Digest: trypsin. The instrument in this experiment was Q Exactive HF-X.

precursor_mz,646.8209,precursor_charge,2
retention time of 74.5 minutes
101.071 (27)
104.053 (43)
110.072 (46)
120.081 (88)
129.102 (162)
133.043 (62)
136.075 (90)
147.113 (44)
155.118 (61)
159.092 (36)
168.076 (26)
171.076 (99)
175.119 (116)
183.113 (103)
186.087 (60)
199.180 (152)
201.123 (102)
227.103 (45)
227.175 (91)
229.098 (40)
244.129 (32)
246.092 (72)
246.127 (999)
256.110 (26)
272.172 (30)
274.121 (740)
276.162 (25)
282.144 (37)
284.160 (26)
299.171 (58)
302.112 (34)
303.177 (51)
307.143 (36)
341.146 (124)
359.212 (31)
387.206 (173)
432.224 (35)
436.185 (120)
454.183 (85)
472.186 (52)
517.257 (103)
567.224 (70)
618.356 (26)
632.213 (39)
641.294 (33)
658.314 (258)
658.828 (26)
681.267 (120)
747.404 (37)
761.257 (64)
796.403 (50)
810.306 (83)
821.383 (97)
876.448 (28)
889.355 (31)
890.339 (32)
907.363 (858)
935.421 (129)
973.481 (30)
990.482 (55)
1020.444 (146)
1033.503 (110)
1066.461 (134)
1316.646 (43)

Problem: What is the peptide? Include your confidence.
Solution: LLMNYPEEQR (0.99)

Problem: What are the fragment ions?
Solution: 658.314 is y5, 199.180 is a2, 1066.461 is y8, 935.421 is y7, 175.119 is y1, 821.383 is y6, 227.175 is b2, 136.075 is imm(Y), 303.177 is y2, 104.053 is imm(M), 432.224 is y3, 641.294 is y5-17, 101.071 is imm(Q)

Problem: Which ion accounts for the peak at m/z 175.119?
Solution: At m/z 175.119 the ion is y1, which denotes the last residue (R), charge 1+.

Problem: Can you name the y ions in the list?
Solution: y1, y2, y3, y5, y6, y7 and y8.

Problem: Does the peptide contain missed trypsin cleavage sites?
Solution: Missed cleavages: none.

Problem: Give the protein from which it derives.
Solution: galactosylceramidase (DPMN_080431, A0A9D4BJ83, Dreissena polymorpha), residues 76 to 85 (not unique: other genes encoding it, 1).